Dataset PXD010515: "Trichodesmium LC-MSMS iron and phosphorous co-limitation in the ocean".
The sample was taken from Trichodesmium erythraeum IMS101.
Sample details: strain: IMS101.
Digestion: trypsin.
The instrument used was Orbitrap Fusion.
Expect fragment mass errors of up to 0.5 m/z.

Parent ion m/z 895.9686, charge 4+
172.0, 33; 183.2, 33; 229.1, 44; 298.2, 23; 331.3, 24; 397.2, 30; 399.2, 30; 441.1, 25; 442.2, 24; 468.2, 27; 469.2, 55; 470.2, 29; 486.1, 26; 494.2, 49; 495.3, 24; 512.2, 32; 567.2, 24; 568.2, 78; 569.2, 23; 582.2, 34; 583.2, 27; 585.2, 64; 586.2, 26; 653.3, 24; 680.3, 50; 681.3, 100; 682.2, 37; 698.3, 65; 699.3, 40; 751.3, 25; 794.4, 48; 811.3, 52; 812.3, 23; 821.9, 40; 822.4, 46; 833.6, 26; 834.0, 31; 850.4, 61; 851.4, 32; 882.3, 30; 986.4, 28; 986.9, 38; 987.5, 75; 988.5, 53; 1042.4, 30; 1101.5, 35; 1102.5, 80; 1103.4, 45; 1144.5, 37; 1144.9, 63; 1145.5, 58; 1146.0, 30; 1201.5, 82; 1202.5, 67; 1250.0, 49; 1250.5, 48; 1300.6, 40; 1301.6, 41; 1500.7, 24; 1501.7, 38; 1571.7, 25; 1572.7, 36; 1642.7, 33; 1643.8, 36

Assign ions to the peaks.
172.0 [b_2], 229.1 [b_3], 331.3 [y_3], 468.2 [b_6-H2O], 486.1 [b_6], 494.2 [y_4], 567.2 [b_7-H2O], 568.2 [b_7-NH3], 569.2 [b_7-NH3 iso1], 585.2 [b_7], 586.2 [b_7 iso1], 680.3 [y_6], 681.3 [b_8-NH3], 682.2 [b_8-NH3 iso1], 698.3 [b_8], 751.3 [y_14^2+], 811.3 [b_9], 812.3 [b_9 iso1], 821.9 [y_16^2+], 833.6 [y_24^3+], 850.4 [y_8], 851.4 [y_8 iso1], 882.3 [b_10], 986.9 [y_19^2+], 987.5 [y_9], 988.5 [y_9 iso1], 1101.5 [y_21^2+], 1102.5 [y_10], 1103.4 [y_10 iso1], 1144.9 [y_22^2+], 1201.5 [y_11], 1202.5 [y_11 iso1], 1250.0 [y_24^2+], 1300.6 [y_12], 1500.7 [y_14], 1571.7 [y_15], 1642.7 [y_16], 1643.8 [y_16 iso1]

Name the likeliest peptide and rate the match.
  NGGADAVLIASNPLSTQDDVAASLVVDHGISVYAIK 0.99

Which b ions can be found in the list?
b2, b3, b6, b7, b8, b9 and b10.

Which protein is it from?
Adenosylhomocysteinase (ahcY, Q111K6), residues 72 to 107.

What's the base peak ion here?
m/z 681.3 = b_8-NH3; the first 8 residues (NGGADAVL), charge 1+ after loss of ammonia.